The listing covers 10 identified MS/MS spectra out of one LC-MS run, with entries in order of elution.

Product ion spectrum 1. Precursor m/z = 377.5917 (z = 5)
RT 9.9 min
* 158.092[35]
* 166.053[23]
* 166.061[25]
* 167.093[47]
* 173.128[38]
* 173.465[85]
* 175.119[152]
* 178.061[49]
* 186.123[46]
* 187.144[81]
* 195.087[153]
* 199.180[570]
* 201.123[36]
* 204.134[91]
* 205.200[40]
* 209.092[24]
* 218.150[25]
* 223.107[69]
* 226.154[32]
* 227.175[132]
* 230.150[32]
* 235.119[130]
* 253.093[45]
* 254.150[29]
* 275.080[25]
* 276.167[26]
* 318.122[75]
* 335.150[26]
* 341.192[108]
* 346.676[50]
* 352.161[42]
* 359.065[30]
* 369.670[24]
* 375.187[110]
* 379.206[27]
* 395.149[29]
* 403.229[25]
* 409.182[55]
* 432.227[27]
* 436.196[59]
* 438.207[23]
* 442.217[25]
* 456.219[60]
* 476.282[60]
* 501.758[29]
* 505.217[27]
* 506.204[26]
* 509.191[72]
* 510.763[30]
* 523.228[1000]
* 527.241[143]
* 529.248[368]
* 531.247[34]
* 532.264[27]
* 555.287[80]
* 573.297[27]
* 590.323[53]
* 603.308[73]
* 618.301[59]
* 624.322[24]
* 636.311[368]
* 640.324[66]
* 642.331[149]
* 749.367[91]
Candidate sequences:
#1 NKPHC[+57.0215]NIGTIGHVDHGK - 90%
Neutral mass: 1882.922 Da
Peak annotations: 186.123 = y2-H2O; 204.134 = y2; 341.192 = y3; 346.676 = y6^2; 375.187 = y7^2; 438.207 = y4-H2O; 456.219 = y4; 501.758 = y10-H2O^2; 510.763 = y10^2; 555.287 = y5; 624.322 = y12^2; 749.367 = y7

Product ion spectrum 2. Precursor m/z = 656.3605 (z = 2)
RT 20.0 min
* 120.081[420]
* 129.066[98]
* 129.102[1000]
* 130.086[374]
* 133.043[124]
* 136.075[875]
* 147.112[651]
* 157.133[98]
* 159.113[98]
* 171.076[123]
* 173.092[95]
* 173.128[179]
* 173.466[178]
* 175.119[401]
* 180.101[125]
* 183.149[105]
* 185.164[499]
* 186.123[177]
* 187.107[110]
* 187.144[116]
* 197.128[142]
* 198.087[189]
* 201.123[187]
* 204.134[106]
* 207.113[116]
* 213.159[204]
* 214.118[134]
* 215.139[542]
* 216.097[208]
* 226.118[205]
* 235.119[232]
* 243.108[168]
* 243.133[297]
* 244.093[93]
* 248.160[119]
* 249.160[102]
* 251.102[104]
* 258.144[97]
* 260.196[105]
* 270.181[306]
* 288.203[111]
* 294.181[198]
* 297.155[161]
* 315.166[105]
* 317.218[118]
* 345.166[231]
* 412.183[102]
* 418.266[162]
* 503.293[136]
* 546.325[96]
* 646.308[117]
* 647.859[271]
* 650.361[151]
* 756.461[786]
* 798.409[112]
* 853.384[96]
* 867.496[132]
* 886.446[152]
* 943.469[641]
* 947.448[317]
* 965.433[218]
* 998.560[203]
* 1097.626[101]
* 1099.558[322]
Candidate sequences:
#1 VIGVGGGGNNVVNR - 90%
Neutral mass: 1310.706 Da
Peak annotations: 175.119 = y1; 185.164 = a2; 213.159 = b2; 270.181 = b3; 886.446 = y9; 943.469 = y10; 1099.558 = y12
Apparently also in the isolation window: QSVNQPLQTGIK/2 at m/z 656.86, with 147.112 = y1; 216.097 = b2; 260.196 = y2; 315.166 = b3; 317.218 = y3; 418.266 = y4; 546.325 = y5; 756.461 = y7; 998.560 = y9; 1097.626 = y10

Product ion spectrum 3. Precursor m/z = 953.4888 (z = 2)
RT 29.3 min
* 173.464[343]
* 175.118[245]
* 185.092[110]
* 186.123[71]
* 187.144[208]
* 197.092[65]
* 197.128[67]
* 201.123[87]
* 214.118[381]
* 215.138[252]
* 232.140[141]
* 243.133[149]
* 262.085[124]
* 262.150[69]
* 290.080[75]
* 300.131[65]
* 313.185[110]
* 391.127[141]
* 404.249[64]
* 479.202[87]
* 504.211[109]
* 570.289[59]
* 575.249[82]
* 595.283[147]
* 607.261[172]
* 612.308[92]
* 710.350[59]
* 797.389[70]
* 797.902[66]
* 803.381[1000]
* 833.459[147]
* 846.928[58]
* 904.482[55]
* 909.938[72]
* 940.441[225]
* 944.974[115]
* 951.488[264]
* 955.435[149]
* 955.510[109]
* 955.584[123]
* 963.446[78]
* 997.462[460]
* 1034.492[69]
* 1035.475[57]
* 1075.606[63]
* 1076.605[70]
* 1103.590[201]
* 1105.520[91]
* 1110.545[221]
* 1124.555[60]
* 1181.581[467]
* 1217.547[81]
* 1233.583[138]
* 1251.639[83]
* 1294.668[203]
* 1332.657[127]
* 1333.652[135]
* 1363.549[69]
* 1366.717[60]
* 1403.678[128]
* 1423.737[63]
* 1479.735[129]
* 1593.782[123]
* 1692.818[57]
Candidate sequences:
#1 VNVNGGAIALGHPVGASGC[+57.0215]R - 99%
Neutral mass: 1904.963 Da
Peak annotations: 175.118 = y1; 186.123 = a2; 197.092 = b2-NH3; 197.128 = internal PV; 214.118 = b2; 300.131 = internal NGGA; 313.185 = b3; 479.202 = y4; 595.283 = b7-NH3; 607.261 = y6; 612.308 = b7; 797.389 = y17^2; 803.381 = y8; 846.928 = y18^2; 940.441 = y9; 944.974 = prec-NH3^2; 997.462 = y10; 1103.590 = b12; 1110.545 = y11; 1181.581 = y12; 1294.668 = y13; 1479.735 = y16; 1593.782 = y17

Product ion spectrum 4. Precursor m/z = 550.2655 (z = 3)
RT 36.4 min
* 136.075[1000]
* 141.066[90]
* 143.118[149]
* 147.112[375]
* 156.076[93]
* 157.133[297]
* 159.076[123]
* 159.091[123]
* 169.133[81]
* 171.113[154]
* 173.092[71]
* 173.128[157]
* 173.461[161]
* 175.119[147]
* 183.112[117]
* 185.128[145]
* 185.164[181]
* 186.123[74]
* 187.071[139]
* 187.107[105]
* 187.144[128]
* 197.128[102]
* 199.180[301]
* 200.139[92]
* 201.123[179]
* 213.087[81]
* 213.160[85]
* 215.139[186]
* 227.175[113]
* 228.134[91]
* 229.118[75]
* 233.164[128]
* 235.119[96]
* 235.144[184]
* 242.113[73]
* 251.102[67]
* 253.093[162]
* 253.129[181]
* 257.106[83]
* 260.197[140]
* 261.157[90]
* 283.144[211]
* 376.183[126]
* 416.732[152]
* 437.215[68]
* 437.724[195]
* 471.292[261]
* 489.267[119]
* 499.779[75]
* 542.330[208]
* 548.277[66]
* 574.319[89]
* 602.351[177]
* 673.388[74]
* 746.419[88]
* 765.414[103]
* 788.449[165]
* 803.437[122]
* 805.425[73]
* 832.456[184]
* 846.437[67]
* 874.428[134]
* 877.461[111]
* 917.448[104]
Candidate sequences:
#1 GESTAVGDEGGFAPNLK - 90%
Neutral mass: 1647.775 Da
Peak annotations: 147.112 = y1; 159.076 = a2; 187.071 = b2; 260.197 = y2; 471.292 = y4; 542.330 = y5; 746.419 = y7; 803.437 = y8

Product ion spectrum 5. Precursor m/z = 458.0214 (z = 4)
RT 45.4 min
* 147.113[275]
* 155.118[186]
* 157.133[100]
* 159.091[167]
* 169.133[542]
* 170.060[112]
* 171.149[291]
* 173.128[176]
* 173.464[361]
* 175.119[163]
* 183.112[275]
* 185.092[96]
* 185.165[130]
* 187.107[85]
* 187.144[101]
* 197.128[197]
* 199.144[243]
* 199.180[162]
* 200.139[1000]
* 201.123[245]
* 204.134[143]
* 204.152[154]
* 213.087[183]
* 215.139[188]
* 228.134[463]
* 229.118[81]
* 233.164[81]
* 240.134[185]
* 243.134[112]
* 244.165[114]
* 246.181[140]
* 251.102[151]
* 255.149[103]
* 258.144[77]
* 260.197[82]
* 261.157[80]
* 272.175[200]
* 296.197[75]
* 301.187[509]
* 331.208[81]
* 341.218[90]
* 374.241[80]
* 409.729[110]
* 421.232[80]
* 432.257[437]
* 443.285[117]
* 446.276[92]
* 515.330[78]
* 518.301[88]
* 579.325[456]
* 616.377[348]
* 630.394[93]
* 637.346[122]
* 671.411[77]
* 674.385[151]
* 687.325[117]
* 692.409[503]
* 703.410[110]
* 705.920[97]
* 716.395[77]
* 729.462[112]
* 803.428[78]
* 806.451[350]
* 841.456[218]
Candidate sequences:
#1 NIPVGTVIHNIELKPGK - 90%
Neutral mass: 1828.056 Da
Peak annotations: 147.113 = y1; 187.107 = y2-NH3; 200.139 = a2; 204.134 = y2; 228.134 = b2; 240.134 = internal VGT-H2O; 258.144 = internal VGT; 301.187 = y3; 518.301 = y9^2; 671.411 = y6; 703.410 = y13^2

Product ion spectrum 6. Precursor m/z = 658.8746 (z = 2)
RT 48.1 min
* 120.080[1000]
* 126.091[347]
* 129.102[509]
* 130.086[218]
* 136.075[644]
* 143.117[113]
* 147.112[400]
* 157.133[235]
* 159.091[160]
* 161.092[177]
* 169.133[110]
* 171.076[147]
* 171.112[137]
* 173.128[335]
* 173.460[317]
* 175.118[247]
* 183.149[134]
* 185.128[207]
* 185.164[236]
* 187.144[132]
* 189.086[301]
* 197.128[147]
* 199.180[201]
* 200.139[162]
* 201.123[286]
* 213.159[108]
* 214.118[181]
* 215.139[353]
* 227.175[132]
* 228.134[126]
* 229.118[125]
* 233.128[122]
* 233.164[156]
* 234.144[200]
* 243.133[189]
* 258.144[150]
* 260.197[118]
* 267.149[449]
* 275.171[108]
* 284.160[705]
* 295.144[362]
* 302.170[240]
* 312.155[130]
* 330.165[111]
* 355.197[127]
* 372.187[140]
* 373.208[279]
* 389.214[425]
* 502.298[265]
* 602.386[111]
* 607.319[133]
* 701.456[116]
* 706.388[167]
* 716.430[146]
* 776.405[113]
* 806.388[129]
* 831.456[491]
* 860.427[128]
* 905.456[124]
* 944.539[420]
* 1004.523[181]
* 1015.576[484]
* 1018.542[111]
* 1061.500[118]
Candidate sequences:
#1 TSIAIDTIINQK - 99%
Neutral mass: 1315.735 Da
Peak annotations: 129.102 = y1-H2O; 130.086 = y1-NH3; 147.112 = y1; 161.092 = a2; 171.076 = b2-H2O; 189.086 = b2; 258.144 = y2-NH3; 275.171 = y2; 284.160 = b3-H2O; 302.170 = b3; 312.155 = internal IDT-H2O; 330.165 = internal IDT; 355.197 = b4-H2O; 372.187 = y3-NH3; 373.208 = b4; 389.214 = y3; 502.298 = y4; 716.430 = y6; 831.456 = y7; 944.539 = y8; 1015.576 = y9

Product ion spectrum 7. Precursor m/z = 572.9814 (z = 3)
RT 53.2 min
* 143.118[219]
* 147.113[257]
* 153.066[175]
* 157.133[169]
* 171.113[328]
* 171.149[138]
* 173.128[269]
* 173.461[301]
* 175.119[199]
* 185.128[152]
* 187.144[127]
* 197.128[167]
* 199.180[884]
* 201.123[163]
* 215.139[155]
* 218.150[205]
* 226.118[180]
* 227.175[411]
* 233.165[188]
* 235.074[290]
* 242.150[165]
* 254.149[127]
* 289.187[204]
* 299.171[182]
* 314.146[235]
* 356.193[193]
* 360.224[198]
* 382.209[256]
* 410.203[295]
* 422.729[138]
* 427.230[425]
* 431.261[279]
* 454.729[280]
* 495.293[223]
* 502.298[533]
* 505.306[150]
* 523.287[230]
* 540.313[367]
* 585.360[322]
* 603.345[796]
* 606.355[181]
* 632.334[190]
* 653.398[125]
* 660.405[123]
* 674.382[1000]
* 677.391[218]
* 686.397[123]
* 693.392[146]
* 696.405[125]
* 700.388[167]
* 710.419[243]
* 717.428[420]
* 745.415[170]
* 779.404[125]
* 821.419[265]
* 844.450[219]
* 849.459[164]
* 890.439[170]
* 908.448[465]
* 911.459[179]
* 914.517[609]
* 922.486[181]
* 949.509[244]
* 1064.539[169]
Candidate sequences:
#1 LGANAILGVSM[+15.9949]ATAAAAAK - 99%
Neutral mass: 1715.922 Da
Peak annotations: 143.118 = a2; 147.113 = y1; 157.133 = internal AI-CO; 171.113 = b2; 185.128 = internal AI; 199.180 = internal IL-CO; 201.123 = y2-NH3; 218.150 = y2; 227.175 = internal IL; 235.074 = internal SM[+15.9949]; 242.150 = b3; 289.187 = y3; 299.171 = internal NAI; 314.146 = internal GANA; 356.193 = b4; 360.224 = y4; 410.203 = b5-NH3; 422.729 = y10-CH4SO^2; 427.230 = b5; 431.261 = y5; 454.729 = y10^2; 502.298 = y6; 523.287 = b6-NH3; 540.313 = b6; 603.345 = y7; 653.398 = b7; 674.382 = y8; 693.392 = b8-NH3; 710.419 = b8; 821.419 = y9; 844.450 = y10-CH4SO; 890.439 = y10-H2O; 908.448 = y10; 1064.539 = y12

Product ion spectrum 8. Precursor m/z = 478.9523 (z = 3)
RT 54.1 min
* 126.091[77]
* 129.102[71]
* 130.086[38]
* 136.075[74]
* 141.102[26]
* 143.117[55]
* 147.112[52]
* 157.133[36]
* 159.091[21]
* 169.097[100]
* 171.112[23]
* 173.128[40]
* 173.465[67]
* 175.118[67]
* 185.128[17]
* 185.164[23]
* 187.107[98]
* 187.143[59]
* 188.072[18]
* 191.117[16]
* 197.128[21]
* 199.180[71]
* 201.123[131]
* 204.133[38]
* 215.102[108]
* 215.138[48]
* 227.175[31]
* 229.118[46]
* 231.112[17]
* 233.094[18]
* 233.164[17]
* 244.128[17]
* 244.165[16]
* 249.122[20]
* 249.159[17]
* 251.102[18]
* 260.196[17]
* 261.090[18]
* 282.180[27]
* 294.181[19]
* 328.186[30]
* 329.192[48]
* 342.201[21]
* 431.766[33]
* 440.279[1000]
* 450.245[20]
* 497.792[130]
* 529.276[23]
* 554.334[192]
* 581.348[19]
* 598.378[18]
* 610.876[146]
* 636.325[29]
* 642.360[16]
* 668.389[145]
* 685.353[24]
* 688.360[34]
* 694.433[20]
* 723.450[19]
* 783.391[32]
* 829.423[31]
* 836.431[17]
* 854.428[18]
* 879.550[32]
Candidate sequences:
#1 VDILDPAILRPGR - 99%
Neutral mass: 1433.835 Da
Peak annotations: 141.102 = internal PA-CO; 157.133 = internal AI-CO; 169.097 = internal PA; 175.118 = y1; 185.128 = internal AI; 187.107 = a2; 199.180 = internal IL-CO; 201.123 = internal DI-CO; 215.102 = b2; 227.175 = internal IL; 229.118 = internal DI; 282.180 = internal PAI; 328.186 = b3; 329.192 = y3; 342.201 = internal DIL; 431.766 = y8-NH3^2; 440.279 = y8^2; 497.792 = y9^2; 554.334 = y10^2; 581.348 = y5-NH3; 598.378 = y5; 610.876 = y11^2; 668.389 = y12^2; 694.433 = y6-NH3; 879.550 = y8

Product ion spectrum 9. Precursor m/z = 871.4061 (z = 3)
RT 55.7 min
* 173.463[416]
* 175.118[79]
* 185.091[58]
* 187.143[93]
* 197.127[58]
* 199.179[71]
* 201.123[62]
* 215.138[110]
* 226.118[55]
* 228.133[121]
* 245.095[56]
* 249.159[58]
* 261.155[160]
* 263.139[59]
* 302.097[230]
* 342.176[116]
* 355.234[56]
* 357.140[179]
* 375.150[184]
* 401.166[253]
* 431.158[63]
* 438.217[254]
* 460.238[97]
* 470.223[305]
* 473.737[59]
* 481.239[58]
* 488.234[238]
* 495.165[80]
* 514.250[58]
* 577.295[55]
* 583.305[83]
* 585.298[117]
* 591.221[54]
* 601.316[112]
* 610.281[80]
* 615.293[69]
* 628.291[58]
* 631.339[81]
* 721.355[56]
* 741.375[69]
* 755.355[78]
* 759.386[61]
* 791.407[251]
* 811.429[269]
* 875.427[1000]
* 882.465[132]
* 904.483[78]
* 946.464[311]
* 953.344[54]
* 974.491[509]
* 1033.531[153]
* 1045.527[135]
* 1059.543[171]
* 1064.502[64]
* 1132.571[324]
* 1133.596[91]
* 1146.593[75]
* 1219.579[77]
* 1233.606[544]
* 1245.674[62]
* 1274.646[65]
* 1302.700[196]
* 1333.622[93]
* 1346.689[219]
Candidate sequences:
#1 ASDTIISAASC[+57.0215]TTNC[+57.0215]LAPM[+15.9949]ADALNK - 90%
Neutral mass: 2611.196 Da
Peak annotations: 261.155 = y2; 357.140 = b4-H2O; 375.150 = b4; 431.158 = internal PM[+15.9949]AD; 438.217 = y8^2; 460.238 = a5; 470.223 = b5-H2O; 473.737 = y9^2; 488.234 = b5; 583.305 = b6-H2O; 601.316 = b6; 631.339 = y6; 741.375 = b8-H2O; 759.386 = b8; 811.429 = y8-CH4SO; 875.427 = y8; 882.465 = y9-CH4SO; 946.464 = y9; 1059.543 = y10; 1219.579 = y11; 1333.622 = y12

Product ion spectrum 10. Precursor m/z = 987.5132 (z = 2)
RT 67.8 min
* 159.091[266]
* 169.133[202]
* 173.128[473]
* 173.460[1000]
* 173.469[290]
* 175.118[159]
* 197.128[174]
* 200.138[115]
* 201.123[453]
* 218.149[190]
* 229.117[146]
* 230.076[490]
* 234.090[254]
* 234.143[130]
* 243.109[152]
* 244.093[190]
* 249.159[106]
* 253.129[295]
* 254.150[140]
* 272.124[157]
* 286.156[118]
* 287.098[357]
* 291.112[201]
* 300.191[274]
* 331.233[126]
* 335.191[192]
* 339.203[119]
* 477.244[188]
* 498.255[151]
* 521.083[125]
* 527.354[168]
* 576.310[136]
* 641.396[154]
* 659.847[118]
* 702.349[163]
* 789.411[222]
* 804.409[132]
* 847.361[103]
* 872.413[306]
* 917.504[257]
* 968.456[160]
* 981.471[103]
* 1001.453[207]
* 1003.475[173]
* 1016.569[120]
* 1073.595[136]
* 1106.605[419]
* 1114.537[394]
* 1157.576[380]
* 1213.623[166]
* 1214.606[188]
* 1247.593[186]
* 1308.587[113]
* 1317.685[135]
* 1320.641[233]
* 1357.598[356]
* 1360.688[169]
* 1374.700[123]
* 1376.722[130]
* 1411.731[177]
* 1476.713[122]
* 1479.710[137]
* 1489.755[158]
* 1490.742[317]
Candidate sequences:
#1 TVVWNGPM[+15.9949]GVFENPVLAK - 99%
Neutral mass: 1973.012 Da
Peak annotations: 159.091 = Imm-W; 173.128 = a2; 200.138 = y2-H2O; 201.123 = b2; 218.149 = y2; 300.191 = b3; 331.233 = y3; 527.354 = y5; 641.396 = y6; 917.504 = y8; 1016.569 = y9; 1073.595 = y10; 1317.685 = y12; 1374.700 = y13

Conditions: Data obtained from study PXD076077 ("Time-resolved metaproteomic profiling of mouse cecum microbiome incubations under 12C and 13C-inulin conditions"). The proteins underwent trypsin digestion. MS2 spectra: HCD, acquired on Orbitrap Fusion.